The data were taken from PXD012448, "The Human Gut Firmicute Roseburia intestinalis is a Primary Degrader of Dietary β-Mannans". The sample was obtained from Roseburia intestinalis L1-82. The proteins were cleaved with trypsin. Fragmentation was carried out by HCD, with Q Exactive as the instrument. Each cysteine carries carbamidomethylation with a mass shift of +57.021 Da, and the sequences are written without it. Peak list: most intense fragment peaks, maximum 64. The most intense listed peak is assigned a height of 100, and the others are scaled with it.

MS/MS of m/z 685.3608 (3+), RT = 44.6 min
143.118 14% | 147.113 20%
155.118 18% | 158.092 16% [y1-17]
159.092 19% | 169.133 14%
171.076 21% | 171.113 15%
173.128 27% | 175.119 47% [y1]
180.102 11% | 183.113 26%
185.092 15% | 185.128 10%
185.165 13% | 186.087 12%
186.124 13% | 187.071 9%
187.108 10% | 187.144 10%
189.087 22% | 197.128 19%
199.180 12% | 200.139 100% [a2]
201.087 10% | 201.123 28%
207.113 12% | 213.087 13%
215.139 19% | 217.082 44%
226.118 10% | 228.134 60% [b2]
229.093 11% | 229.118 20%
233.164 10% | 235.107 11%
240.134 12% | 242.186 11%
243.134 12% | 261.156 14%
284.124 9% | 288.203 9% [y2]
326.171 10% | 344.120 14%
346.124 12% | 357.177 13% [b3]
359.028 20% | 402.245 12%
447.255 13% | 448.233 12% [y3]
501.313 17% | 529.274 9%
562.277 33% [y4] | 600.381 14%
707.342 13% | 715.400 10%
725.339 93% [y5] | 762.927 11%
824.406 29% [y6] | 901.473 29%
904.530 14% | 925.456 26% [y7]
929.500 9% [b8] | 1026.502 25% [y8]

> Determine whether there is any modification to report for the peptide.
No, none.

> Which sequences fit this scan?
NIETLKETVTTVYNCLR
Chance of being right: 0.99

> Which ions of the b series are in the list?
b2, b3 and b8.

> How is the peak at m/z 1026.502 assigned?
Identity of m/z 1026.502: y8 - the last 8 residues (TTVYNCLR), charge 1+.